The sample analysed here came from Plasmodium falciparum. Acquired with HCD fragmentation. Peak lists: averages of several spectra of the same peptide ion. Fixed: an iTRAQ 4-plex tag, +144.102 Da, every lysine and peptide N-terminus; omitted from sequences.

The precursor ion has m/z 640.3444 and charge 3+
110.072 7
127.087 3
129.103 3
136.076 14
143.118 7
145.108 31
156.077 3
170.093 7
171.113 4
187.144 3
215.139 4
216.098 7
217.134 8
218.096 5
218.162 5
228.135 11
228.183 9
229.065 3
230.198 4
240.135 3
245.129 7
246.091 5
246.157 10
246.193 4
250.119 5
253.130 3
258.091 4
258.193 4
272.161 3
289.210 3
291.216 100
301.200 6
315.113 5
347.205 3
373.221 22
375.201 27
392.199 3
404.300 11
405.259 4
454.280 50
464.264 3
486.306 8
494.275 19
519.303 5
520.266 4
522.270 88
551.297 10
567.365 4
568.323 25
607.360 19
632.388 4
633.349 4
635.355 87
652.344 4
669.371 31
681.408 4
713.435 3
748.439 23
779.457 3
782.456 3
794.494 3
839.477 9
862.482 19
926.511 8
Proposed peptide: TEFLINMSGLTNYK, almost certain, 99%
Molecular formula: C81[13C]6H139N19[15N]2O25S
Calculated monoisotopic mass: 1918.0114 Da
Explained intensity: 78%
Peak identities:
- y1, 291.216
- y2, 454.280
- y3, 568.323
- y4, 669.371
- y5, 782.456
- y6, 839.477
- y7, 926.511
- b1, 246.157
- b2, 375.201
- b3, 522.270
- b4, 635.355
- b5, 748.439
- b6, 862.482
- y3-NH3, 551.297
- y4-NH3, 652.344
- a1, 218.162
- a2, 347.205
- a3, 494.275
- a4, 607.360
- internal GL-CO, 143.118
- internal GL, 171.113
- internal LT-CO, 187.144
- internal LT, 215.139
- internal TN, 216.098
- internal NM-CO, 218.096
- internal IN, 228.135
- internal NM, 246.091
- internal GLT, 272.161
- Y immonium, 136.076
- intact tag, 145.108